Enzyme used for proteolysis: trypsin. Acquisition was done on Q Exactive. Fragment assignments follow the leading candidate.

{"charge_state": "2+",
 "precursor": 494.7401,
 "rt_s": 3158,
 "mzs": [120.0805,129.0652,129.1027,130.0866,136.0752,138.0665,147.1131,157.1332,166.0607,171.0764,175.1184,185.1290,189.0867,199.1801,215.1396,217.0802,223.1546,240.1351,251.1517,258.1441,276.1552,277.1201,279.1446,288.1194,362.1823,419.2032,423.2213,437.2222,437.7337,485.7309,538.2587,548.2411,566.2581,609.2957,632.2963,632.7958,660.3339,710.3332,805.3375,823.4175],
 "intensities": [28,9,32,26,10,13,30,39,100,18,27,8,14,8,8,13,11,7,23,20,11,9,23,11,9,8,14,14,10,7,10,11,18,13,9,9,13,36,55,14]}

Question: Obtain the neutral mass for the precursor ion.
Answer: 987.466 Da, where the mass equals 2 times (m/z − 1.00728).

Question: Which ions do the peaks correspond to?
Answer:
147.1131	y1 +K
276.1552	y2 +E
423.2213	y3 +F
437.2222	b4
566.2581	b5 +E
129.1027	y1-H2O
130.0866	y1-NH3
258.1441	y2-H2O
419.2032	b4-H2O
548.2411	b5-H2O
485.7309	parent-H2O^2+
120.0805	F immonium

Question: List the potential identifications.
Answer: EHVAEFEK - 95%

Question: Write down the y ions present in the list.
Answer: y1, y2 and y3.

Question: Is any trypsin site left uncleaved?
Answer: None.

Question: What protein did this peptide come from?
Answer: GRIP and coiled-coil domain-containing protein 2 (Gcc2, D3ZZL9), residues 712 to 719.

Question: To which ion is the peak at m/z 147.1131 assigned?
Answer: The peak at m/z 147.1131 belongs to y1, i.e. the last residue (K), charge 1+.